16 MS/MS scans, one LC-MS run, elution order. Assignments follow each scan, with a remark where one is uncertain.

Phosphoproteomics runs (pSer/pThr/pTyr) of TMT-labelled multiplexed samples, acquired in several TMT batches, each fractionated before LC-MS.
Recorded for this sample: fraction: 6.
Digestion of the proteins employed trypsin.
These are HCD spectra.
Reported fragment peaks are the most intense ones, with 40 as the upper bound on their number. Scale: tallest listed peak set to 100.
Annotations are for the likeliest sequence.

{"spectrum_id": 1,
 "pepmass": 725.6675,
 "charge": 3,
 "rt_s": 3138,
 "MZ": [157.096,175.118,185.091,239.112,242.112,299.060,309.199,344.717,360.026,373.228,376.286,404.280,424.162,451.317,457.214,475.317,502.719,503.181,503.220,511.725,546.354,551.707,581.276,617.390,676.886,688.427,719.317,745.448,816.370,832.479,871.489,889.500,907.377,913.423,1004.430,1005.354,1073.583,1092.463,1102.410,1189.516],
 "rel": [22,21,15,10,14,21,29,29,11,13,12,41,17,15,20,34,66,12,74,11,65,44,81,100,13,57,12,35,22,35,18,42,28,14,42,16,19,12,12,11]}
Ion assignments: y1 at 175.12 | y5 at 581.28 | y8 at 1005.35 | y8 2+ at 503.18 | y9 at 1102.41 | y9 2+ at 551.71 | b1 at 404.28 | b2 at 475.32 | b3 at 546.35 | b4 at 617.39 | b5 at 688.43 | b6 at 745.45 | b7 at 832.48 | b8 at 889.50 | b10 at 1073.58 | y8-H3PO4 at 907.38 | y9-H3PO4 at 1004.43 | y9-H3PO4 2+ at 502.72 | b8-H2O at 871.49 | a1 at 376.29 | PS-CO internal at 157.10 | PS internal at 185.09 | SGP internal at 242.11 | y9-H3PO4 2+ isotope at 503.22
Peptide call: (tmtpro)-VAAAAGSGPSPPC(cam)S(ph)PGHDR, probability 0.99

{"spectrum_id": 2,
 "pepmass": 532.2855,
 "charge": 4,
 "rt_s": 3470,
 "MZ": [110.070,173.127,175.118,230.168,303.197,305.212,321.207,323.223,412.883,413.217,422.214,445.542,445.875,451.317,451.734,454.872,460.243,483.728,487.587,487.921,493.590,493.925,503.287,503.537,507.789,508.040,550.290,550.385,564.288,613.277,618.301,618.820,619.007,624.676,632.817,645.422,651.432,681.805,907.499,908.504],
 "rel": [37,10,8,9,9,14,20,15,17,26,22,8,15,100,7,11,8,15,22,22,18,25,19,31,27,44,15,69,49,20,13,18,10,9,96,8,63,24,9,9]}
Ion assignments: y1 at 451.32 | y2 at 550.39 | y3 at 651.43 | b8 2+ at 613.28 | b9 2+ at 681.81 | b9 3+ at 454.87 | b3-H3PO4 at 618.30 | b5-H3PO4 2+ at 451.73 | b8-H3PO4 2+ at 564.29 | b9-H3PO4 2+ at 632.82 | prec-H3PO4 4+ at 507.79 | imm. H at 110.07 | whole tag at 305.21 | prec-H3PO4 4+ isotope at 508.04
Peptide call: (tmtpro)-EDS(ph)QRPGAHLTVK(tmtpro), probability 0.90

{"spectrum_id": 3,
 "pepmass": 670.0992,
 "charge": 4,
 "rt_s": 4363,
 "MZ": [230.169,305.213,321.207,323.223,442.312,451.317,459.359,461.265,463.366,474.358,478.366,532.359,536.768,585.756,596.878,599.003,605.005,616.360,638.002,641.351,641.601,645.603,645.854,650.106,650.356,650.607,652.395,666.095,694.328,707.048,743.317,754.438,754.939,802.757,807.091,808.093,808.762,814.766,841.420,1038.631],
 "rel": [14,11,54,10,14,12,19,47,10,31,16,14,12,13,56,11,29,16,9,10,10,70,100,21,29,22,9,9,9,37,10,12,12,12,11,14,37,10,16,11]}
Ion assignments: y1 at 451.32 | y2 2+ at 442.31 | y5 2+ at 596.88 | y7 2+ at 754.44 | y12 3+ at 707.05 | b7 2+ at 585.76 | b9 2+ at 743.32 | y6-H2O 2+ at 652.40 | b2-H3PO4 at 461.27 | b7-H3PO4 2+ at 536.77 | b9-H3PO4 2+ at 694.33 | prec-H3PO4 4+ at 645.60 | whole tag at 305.21 | prec-H3PO4 4+ isotope at 645.85 | y7 2+ isotope at 754.94
Peptide call: (tmtpro)-SS(ph)PERNDWEPPDK(tmtpro)K(tmtpro), probability 0.70 / (tmtpro)-S(ph)SPERNDWEPPDK(tmtpro)K(tmtpro), probability 0.05
Localization is not certain.

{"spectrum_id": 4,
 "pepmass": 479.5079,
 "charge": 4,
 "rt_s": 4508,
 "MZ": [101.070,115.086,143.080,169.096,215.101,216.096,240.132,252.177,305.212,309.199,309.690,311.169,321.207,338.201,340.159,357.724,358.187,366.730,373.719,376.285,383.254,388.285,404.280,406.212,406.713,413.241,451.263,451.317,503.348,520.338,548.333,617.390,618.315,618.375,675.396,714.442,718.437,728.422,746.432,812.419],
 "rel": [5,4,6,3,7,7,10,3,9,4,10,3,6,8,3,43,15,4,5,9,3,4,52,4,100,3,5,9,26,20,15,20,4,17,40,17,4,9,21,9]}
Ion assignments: y1 at 451.32 | y2 at 618.32 | y3 2+ at 358.19 | y4 at 812.42 | y4 2+ at 406.71 | b1 at 404.28 | b2 at 503.35 | b3 at 618.38 | b4 at 675.40 | b5 at 746.43 | y2-H3PO4 at 520.34 | y3-H3PO4 at 617.39 | y3-H3PO4 2+ at 309.20 | y4-H3PO4 at 714.44 | y4-H3PO4 2+ at 357.72 | b5-H2O at 728.42 | a1 at 376.29 | a5 at 718.44 | AA-CO internal at 115.09 | AA internal at 143.08 | VN(deam) internal at 215.10 | SQ internal at 216.10 | imm. Q at 101.07 | whole tag at 305.21
Peptide call: (tmtpro)-VVN(deam)GAAASQPPS(ph)K(tmtpro), probability 0.90

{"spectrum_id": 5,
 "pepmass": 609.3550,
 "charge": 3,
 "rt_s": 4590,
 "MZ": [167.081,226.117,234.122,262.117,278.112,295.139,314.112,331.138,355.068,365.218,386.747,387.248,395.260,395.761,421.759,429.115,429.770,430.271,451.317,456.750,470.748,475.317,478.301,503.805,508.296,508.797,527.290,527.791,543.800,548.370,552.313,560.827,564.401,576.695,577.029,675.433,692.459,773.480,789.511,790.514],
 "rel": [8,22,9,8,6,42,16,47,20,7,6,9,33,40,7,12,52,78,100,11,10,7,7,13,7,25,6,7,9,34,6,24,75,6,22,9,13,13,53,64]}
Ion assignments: y1 at 451.32 | y2 at 548.37 | y4 at 773.48 | y4 2+ at 387.25 | b5 2+ at 470.75 | b6 2+ at 527.29 | b4-H3PO4 2+ at 365.22 | b5-H3PO4 2+ at 421.76 | b6-H3PO4 2+ at 478.30 | prec-H3PO4 3+ at 576.70 | b6 2+ isotope at 527.79
Peptide call: (tmtpro)-RQS(ph)AILPQPK(tmtpro), probability 0.70

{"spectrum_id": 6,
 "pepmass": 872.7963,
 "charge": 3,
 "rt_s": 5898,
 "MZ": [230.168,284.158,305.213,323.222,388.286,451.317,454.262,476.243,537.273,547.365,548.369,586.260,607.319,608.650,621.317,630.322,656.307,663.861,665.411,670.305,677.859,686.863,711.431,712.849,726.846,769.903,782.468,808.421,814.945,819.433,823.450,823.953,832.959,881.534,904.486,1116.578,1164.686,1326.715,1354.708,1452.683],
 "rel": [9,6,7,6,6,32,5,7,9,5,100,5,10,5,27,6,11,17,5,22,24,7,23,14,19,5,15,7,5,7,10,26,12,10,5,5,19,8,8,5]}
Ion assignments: y1 at 451.32 | y2 at 548.37 | y3 at 711.43 | y4 at 782.47 | y5 at 881.53 | y8 at 1164.69 | b7 2+ at 586.26 | b9 2+ at 670.31 | b10 at 1452.68 | b10 2+ at 726.85 | b4-H3PO4 at 808.42 | b7-H3PO4 2+ at 537.27 | b9-H3PO4 2+ at 621.32 | b10-H3PO4 at 1354.71 | b10-H3PO4 2+ at 677.86 | b12-H3PO4 2+ at 769.90 | b13-H3PO4 2+ at 819.43 | b15-H3PO4 2+ at 904.49 | PSV internal at 284.16 | PSVVA internal at 454.26 | whole tag at 305.21
Peptide call: (tmtpro)-RYS(ph)DHAGPAIPSVVAYPK(tmtpro), probability 0.99

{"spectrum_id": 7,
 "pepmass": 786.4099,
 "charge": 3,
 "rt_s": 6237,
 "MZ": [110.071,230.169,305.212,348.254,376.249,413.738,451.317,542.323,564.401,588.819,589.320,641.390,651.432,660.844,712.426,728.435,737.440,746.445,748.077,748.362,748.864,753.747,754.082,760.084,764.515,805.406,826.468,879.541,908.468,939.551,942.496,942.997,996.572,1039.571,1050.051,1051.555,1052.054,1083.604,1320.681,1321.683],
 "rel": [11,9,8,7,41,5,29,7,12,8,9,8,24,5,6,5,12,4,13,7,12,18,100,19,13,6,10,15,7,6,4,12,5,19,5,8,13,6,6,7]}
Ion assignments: y1 at 451.32 | y2 at 564.40 | y3 at 651.43 | y4 at 764.52 | y5 at 879.54 | y6 at 1039.57 | y7 2+ at 588.82 | y9 at 1320.68 | y9 2+ at 660.84 | b1 at 376.25 | y15-H3PO4 2+ at 942.50 | b3-H3PO4 at 542.32 | b4-H3PO4 at 641.39 | b5-H3PO4 at 712.43 | b6-H3PO4 at 826.47 | b7-H3PO4 at 939.55 | b8-H3PO4 at 996.57 | b9-H3PO4 at 1083.60 | b12-H3PO4 2+ at 748.36 | a1 at 348.25 | prec-H3PO4 3+ at 753.75 | imm. H at 110.07 | whole tag at 305.21 | y7 2+ isotope at 589.32 | b12-H3PO4 2+ isotope at 748.86 | y9 isotope at 1321.68
Peptide call: (tmtpro)-APS(ph)VANIGSHC(cam)DLSLK(tmtpro), probability 0.98

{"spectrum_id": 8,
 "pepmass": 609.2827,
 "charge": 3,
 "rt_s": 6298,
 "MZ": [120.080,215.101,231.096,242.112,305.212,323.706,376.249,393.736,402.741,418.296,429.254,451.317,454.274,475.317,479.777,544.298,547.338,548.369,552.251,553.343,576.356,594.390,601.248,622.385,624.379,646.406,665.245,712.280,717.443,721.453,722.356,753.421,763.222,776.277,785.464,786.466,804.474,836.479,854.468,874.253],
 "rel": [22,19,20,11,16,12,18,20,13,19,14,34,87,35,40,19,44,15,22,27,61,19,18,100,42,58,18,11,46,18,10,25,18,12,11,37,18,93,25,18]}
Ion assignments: y5 at 763.22 | b1 at 418.30 | b2 at 475.32 | b3 at 622.39 | b4 at 721.45 | b5 at 836.48 | y5-H3PO4 at 665.25 | y6-NH3 at 874.25 | a3 at 594.39 | imm. F at 120.08 | whole tag at 305.21
Peptide call: (tmtpro)-LGFVDVQNC(cam)M(ox)S(ph)R, probability 0.90

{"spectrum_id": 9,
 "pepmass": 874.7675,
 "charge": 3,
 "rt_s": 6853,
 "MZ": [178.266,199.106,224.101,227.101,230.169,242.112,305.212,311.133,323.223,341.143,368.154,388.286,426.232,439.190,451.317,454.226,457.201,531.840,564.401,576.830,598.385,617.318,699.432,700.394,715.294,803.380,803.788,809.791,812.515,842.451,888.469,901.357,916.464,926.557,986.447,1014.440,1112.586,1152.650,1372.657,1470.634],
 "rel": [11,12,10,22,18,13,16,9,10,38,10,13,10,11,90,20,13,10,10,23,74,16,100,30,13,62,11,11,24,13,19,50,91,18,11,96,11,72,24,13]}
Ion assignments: y1 at 451.32 | y2 at 598.39 | y3 at 699.43 | y4 at 812.52 | y5 at 926.56 | y7 at 1152.65 | y7 2+ at 576.83 | b3 at 715.29 | b5 at 901.36 | b6 at 1014.44 | b12 at 1470.63 | b3-H3PO4 at 617.32 | b5-H3PO4 at 803.38 | b6-H3PO4 at 916.46 | b12-H3PO4 at 1372.66 | a6 at 986.45 | PE-CO internal at 199.11 | PGS-H2O internal at 224.10 | PE internal at 227.10 | PGS internal at 242.11 | PEN internal at 341.14 | PENL internal at 454.23 | PGSSGA internal at 457.20 | whole tag at 305.21
Peptide call: (tmtpro)-S(ph)QDADLPGSSGAPENLTFK(tmtpro), probability 0.95

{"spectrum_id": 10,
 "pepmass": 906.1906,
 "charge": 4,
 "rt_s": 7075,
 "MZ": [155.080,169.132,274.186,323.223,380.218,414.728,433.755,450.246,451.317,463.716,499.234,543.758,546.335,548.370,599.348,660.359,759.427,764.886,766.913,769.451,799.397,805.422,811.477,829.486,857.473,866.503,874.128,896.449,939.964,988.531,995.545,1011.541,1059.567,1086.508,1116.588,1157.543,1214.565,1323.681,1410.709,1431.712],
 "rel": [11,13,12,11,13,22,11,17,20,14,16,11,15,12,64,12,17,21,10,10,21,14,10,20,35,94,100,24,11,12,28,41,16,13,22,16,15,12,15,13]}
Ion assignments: y2 at 274.19 | y5 at 599.35 | y7 at 769.45 | y8 at 866.50 | y8 2+ at 433.76 | y9 at 995.55 | y13 at 1323.68 | b8 at 1086.51 | b9 at 1157.54 | b10 at 1214.57 | b4-H3PO4 at 660.36 | b5-H3PO4 at 759.43 | b8-H3PO4 at 988.53 | b9-H3PO4 at 1059.57 | b10-H3PO4 at 1116.59 | GP internal at 155.08
Peptide call: (tmtpro)-TQGS(ph)VSAAAGPVGGGGGAM(ox)GGLASGGDVEPGLPVEVR, probability 0.55 / (tmtpro)-T(ph)QGSVSAAAGPVGGGGGAM(ox)GGLASGGDVEPGLPVEVR, probability 0.20 / (tmtpro)-TQGSVS(ph)AAAGPVGGGGGAM(ox)GGLASGGDVEPGLPVEVR, probability 0.10
Localization is not certain.

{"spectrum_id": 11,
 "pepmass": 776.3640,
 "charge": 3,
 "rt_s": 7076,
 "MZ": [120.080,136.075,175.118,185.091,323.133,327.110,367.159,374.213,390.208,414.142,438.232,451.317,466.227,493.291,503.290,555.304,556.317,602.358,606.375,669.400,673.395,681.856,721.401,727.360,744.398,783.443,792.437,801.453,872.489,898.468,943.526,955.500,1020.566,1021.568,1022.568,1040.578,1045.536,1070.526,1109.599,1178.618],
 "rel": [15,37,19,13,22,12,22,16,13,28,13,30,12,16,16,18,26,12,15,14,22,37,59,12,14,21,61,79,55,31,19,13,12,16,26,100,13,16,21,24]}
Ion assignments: y1 at 175.12 | y3 at 374.21 | b2 at 493.29 | b3 at 606.38 | b4 at 721.40 | b5 at 792.44 | b6 at 955.50 | b7 at 1070.53 | y5-H3PO4 at 556.32 | y6-H3PO4 at 669.40 | y7-H3PO4 at 783.44 | y8-H3PO4 at 898.47 | y9-H3PO4 at 1045.54 | imm. F at 120.08 | imm. Y at 136.08
Peptide call: (tmtpro)-TSIDAYDNFDNIS(ph)LAQR, probability 0.95

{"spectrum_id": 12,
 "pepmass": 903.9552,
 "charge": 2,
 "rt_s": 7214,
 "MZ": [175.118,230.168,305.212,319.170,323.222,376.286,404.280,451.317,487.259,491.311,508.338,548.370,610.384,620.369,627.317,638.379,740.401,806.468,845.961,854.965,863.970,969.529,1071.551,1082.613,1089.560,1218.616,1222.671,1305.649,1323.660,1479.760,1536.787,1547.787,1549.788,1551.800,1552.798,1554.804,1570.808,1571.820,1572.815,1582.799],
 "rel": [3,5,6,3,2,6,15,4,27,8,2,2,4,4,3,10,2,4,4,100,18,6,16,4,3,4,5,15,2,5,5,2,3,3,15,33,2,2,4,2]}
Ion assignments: y1 at 175.12 | y3 at 319.17 | y5 at 487.26 | b1 at 404.28 | b2 at 491.31 | b3 at 638.38 | b5 at 806.47 | b6 at 969.53 | b7 at 1082.61 | y7-H3PO4 at 627.32 | y8-H3PO4 at 740.40 | y11-H3PO4 at 1071.55 | y12-H3PO4 at 1218.62 | y13-H3PO4 at 1305.65 | b3-H2O at 620.37 | b9-H3PO4 at 1222.67 | a1 at 376.29 | a3 at 610.38 | prec-H3PO4 2+ at 854.97 | whole tag at 305.21
Peptide call: (tmtpro)-VSFPAYLAS(ph)PAGSR, probability 0.98

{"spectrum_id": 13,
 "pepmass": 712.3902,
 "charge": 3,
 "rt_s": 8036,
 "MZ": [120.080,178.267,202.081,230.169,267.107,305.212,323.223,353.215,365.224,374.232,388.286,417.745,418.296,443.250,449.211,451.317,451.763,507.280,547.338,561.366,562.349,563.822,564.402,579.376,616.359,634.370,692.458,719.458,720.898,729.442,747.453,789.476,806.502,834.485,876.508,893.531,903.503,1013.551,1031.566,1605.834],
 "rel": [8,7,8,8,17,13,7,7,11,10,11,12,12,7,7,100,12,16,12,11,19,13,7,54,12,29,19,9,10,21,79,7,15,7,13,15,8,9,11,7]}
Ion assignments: y1 at 451.32 | y2 at 579.38 | y3 at 692.46 | y4 at 806.50 | y5 at 893.53 | b1 at 418.30 | b2 at 547.34 | b3 at 634.37 | b4 at 747.45 | b5 at 834.49 | y2-H2O at 561.37 | y2-NH3 at 562.35 | y4-NH3 at 789.48 | y5-NH3 at 876.51 | b3-H2O at 616.36 | b4-H2O at 729.44 | b6-H3PO4 at 903.50 | b7-H3PO4 at 1031.57 | a4 at 719.46 | SN internal at 202.08 | whole tag at 305.21
Peptide call: (tmtpro)-IESLSS(ph)QLSNLQK(tmtpro), probability 0.99

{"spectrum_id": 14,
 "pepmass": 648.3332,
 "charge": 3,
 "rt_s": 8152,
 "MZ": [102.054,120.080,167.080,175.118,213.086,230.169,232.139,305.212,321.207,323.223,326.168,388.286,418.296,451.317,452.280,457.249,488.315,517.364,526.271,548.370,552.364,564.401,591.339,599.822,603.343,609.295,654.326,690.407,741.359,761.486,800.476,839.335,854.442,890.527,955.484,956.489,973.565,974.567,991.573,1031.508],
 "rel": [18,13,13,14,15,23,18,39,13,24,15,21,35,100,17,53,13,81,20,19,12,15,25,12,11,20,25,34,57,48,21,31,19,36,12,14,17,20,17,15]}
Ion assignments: y1 at 175.12 | y2 at 232.14 | y4 at 457.25 | y7 at 839.34 | b1 at 418.30 | b2 at 517.36 | b4 at 761.49 | b5 at 890.53 | b6 at 991.57 | y5-H3PO4 at 526.27 | y6-H3PO4 at 654.33 | y7-H3PO4 at 741.36 | y8-H3PO4 at 854.44 | y9-H3PO4 at 955.48 | b6-H2O at 973.57 | imm. E at 102.05 | whole tag at 305.21 | y9-H3PO4 isotope at 956.49 | b6-H2O isotope at 974.57
Peptide call: (tmtpro)-LVMLETLSQS(ph)PQGR, probability 0.99

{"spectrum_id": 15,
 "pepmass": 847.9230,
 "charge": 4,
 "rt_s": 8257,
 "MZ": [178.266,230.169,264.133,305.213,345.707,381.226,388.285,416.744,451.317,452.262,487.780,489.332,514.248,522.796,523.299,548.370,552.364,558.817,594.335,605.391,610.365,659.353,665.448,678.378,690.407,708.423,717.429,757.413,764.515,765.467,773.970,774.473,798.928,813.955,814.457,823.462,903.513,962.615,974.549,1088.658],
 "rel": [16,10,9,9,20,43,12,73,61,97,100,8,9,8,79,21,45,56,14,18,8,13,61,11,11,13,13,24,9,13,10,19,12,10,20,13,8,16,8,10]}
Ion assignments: y1 at 451.32 | y2 at 552.36 | y3 at 665.45 | y4 at 764.52 | y6 at 962.62 | b5 at 690.41 | b8 at 903.51 | b9 at 974.55 | y8-H3PO4 at 1088.66 | whole tag at 305.21
Peptide call: (tmtpro)-ATAAAAAAAAAAS(ph)VASASSSSTAGS(ph)PTVLTK(tmtpro), probability 0.55 / (tmtpro)-ATAAAAAAAAAASVAS(ph)ASSSSTAGS(ph)PTVLTK(tmtpro), probability 0.05
Localization is not certain.

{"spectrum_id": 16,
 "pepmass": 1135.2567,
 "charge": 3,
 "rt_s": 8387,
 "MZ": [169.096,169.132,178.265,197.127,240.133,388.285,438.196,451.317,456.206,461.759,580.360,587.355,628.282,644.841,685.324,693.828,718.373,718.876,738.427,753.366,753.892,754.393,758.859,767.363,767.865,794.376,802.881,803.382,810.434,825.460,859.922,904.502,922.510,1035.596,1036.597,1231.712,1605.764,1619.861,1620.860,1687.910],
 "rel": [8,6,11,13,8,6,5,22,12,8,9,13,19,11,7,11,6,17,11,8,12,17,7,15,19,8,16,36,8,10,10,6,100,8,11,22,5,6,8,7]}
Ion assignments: y1 at 451.32 | y2 at 580.36 | y4 at 738.43 | y5 at 825.46 | y6 at 922.51 | y6 2+ at 461.76 | y7 at 1035.60 | y9 at 1231.71 | b10 2+ at 693.83 | b11 2+ at 767.36 | b12 2+ at 802.88 | y6-H2O at 904.50 | b3-H3PO4 at 587.36 | b9-H2O 2+ at 628.28 | b10-H3PO4 2+ at 644.84 | b11-H3PO4 2+ at 718.37 | b12-H3PO4 2+ at 753.89 | b13-H3PO4 at 1619.86 | b13-H3PO4 2+ at 810.43 | PA internal at 169.10 | PV-CO internal at 169.13 | PV internal at 197.13 | PAA internal at 240.13 | PAASE internal at 456.21 | b12-H3PO4 2+ isotope at 754.39 | b11 2+ isotope at 767.87 | b13-H3PO4 isotope at 1620.86
Peptide call: (tmtpro)-RGS(ph)GSVDETLFALPAASEPVIPSSAEK(tmtpro), probability 0.45 / (tmtpro)-RGSGSVDET(ph)LFALPAASEPVIPSSAEK(tmtpro), probability 0.25 / (tmtpro)-RGSGS(ph)VDETLFALPAASEPVIPSSAEK(tmtpro), probability 0.15
Localization is not certain.